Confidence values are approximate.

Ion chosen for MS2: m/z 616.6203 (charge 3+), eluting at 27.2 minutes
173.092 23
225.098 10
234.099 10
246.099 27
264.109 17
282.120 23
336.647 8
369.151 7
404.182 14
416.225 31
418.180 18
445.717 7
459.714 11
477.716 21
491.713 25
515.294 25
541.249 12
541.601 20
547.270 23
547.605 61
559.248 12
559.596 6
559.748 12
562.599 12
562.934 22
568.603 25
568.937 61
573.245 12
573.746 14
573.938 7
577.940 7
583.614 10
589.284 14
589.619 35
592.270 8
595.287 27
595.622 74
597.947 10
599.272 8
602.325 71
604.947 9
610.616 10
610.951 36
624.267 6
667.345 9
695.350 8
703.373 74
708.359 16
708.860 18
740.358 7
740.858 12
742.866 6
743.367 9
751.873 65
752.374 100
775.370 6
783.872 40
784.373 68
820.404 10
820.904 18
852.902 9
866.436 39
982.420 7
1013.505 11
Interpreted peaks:
y2 173.092
y4 416.225
y5 515.294
y6 602.325
y7 703.373
y8 866.436
y9 1013.505
y12++ 740.358
y13++ 783.872
y14+++ 568.603
b3 282.120
b4 369.151
b6++ 336.647
b7++ 418.180
b8 982.420
b8++ 491.713
b9++ 573.245
y12-CH4SO++ 708.359
y13-CH4SO++ 751.873
b3-H2O 264.109
prec-CH4SO+++ 595.287
prec-H2O+++ 610.616
prec-NH3+++ 610.951
b9++ iso1 573.746
y12-CH4SO++ iso1 708.860
y13-CH4SO++ iso1 752.374
y13++ iso1 784.373
Hits:
1) GSHSM[Oxidation]RYFYTSVSRPG	99%
Mods: oxidation on M5
Chemical formula: C80H118N24O25S
Mass error: -1.6 ppm
Species: Homo sapiens
Precursor neutral mass: 1846.839 Da
Stretches of unproven order: G1-S2, M5-R6, S13-R14, P15-G16

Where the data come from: Derived from Homo sapiens. The study tests how the acetonitrile concentration used to elute MHC class I ligands from C18 cartridges changes which ligands are recovered, including modified peptides and allele-specific ligands. Immunoprecipitated MHC eluates from one cell line lysate were split and eluted with 5%, 20%, 35%, 50% acetonitrile or a sequential mix. The data also support a new MHC class I ligand prediction algorithm. The sample: strain: LP-1; material: cell line MHC class I immunopeptides; extract: 35% acetonitrile C18 elution. The peptides were not produced by a protease digestion step. Recorded with HCD fragmentation (instrument: Q Exactive).